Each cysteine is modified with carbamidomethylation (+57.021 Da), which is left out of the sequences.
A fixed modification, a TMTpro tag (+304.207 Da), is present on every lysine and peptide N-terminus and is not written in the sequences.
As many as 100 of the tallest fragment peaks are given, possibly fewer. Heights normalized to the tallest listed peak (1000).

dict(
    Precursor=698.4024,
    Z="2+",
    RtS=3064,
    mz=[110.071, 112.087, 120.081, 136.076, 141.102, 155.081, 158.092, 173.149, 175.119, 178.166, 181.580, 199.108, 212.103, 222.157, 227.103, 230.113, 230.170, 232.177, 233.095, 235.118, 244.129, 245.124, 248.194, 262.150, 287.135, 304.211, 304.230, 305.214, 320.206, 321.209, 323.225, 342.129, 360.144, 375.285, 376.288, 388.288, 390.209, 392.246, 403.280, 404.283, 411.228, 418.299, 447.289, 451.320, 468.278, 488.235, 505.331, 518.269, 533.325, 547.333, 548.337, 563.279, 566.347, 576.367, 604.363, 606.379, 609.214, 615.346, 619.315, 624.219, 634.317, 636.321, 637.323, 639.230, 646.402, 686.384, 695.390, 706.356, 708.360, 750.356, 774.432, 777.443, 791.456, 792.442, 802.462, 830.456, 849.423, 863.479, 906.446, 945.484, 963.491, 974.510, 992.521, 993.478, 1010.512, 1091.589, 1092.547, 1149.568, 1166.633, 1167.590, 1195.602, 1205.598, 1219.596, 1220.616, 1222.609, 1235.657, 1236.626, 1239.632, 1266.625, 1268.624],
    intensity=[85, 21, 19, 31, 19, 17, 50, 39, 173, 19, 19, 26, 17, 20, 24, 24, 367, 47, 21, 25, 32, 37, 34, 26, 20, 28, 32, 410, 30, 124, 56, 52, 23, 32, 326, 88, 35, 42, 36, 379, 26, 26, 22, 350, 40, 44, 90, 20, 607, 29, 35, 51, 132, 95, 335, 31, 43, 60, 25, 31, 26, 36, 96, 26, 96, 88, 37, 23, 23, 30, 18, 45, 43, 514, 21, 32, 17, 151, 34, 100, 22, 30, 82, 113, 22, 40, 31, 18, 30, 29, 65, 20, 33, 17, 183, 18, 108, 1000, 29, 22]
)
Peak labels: 533.325 = b2, 792.442 = y4, 305.214 = cleaved tag, 404.283 = b1, 451.320 = y1, 604.363 = b3, 376.288 = a1, 863.479 = y5, 566.347 = y2, 945.484 = b6, 576.367 = a3, 505.331 = a2, 992.521 = y6, 342.129 = internal PED, 695.390 = y3, 548.337 = y2-H2O, 830.456 = b5, 974.510 = y6-H2O, 802.462 = a5, 774.432 = y4-H2O
Peptide matches:
1) VEAPEDK [almost certain]
Modifications: only the fixed ones
Molecular formula: C49[13C]14H104N10[15N]4O20
Error: +0.0 ppm
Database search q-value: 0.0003
Neutral mass: 1394.790 Da
Likely also present: VSGVMTQGASR [z=2] - 175.119 = y1, 262.150 = y2, 390.209 = y4, 518.269 = y5, 619.315 = y6, 750.356 = y7, 849.423 = y8, 906.446 = y9, 993.478 = y10

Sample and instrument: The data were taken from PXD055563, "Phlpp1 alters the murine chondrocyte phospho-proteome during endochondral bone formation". In terms of species, the sample is from Mus musculus. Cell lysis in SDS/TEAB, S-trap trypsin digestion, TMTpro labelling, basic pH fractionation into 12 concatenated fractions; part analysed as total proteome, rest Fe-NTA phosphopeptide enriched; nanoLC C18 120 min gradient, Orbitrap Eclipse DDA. Conditions of this sample: material: chondrocytes; extract: total protein (unenriched); fraction: 06. Cleavage enzyme: trypsin.